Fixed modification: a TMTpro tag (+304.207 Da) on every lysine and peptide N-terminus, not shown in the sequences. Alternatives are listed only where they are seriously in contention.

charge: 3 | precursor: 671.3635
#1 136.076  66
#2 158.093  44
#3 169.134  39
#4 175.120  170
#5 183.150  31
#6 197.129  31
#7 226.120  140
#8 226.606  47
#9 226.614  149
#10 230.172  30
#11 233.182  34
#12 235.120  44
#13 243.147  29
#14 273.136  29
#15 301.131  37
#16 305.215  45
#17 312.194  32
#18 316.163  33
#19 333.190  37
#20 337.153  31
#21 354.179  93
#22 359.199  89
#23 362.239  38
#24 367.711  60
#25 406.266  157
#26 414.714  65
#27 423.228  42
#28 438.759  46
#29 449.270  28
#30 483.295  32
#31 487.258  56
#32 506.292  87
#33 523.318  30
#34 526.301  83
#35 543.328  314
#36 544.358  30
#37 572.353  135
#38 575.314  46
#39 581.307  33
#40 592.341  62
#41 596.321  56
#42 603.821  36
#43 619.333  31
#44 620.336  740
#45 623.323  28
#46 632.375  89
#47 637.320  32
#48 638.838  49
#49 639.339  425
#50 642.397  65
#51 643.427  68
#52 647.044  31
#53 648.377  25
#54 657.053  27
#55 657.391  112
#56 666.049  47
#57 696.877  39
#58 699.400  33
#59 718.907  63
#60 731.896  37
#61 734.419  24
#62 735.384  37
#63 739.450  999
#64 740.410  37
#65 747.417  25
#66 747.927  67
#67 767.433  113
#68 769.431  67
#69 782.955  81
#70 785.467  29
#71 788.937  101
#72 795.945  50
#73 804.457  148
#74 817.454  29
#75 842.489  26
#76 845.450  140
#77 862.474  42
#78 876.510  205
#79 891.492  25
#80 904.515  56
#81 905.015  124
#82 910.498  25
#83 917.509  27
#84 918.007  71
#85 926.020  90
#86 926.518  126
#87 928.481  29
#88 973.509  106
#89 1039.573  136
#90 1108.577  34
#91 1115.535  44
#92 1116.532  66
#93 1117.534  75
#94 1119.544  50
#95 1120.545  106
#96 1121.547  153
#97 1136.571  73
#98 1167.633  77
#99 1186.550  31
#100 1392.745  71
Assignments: 739.45 y7 | 620.34 b4 | 639.34 y11-H2O²⁺ | 543.33 y5 | 876.51 y8 | 175.12 y1 | 226.12 int(PQ) | 845.45 b6 | 1039.57 y9 | 973.51 b7 | 354.18 int(PQQ) | 506.29 b3 | 526.30 y5-NH3 | 1167.63 y10 | 1136.57 b8 | 1392.75 y12 | 136.08 immonium Y | 642.40 y6 | 592.34 a4 | 1119.54 b8-NH3 | 438.76 y8²⁺ | 575.31 y10-H2O²⁺ | 305.22 cleaved tag | 235.12 int(HP) | 158.09 y1-NH3 | 169.13 int(PV-CO) | 696.88 y12²⁺ | 362.24 b1 | 735.38 b11²⁺ | 301.13 int(YH) | 333.19 y3 | 1108.58 a8 | 316.16 y3-NH3 | 312.19 int(PLT) | 637.32 b9²⁺ | 197.13 int(PV) | 273.14 int(YH-CO) | 817.45 a6 | 449.27 b2
Potential peptides:
#1 GSGNPQQYHPVPLTGR (very strong)
Modified residues: only the fixed ones
Mass error: +6.3 ppm
Bond coverage: 12 of 15
Order not shown by the fragments: P5-Q6, P12-L13, T14-G15

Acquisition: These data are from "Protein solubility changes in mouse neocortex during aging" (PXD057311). organism=Mus musculus. Neocortex tissue fractions run on short gels, in-gel trypsin digestion, TMT 18-plex labelling, pooling, basic pH reverse phase fractionation, nano C18 LC-MS/MS (90 min gradient) in data-dependent HCD mode on an Orbitrap. The digesting enzyme was trypsin. Spectra were recorded on Orbitrap Exploris 480 using HCD fragmentation.